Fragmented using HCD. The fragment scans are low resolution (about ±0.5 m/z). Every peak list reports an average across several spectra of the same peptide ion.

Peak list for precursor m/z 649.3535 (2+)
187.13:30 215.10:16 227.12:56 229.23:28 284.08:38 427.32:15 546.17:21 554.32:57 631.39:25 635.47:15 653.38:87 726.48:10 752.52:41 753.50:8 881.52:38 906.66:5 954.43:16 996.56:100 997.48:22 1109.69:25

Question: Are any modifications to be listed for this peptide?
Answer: No.

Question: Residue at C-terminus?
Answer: It is histidine (H).

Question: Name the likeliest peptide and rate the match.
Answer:
1. STLDEVVTLLAH (high)

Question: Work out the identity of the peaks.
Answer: 227.12 -> y2; 284.08 -> b3-H2O; 546.17 -> b5; 554.32 -> y5; 635.47 -> y6-H2O; 653.38 -> y6; 726.48 -> b7-H2O; 752.52 -> y7; 753.50 -> y7 M+1; 881.52 -> y8; 996.56 -> y9; 997.48 -> y9 M+1; 1109.69 -> y10

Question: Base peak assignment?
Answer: At m/z 996.56: y9, corresponding to the last 9 residues (DEVVTLLAH), charge 1+.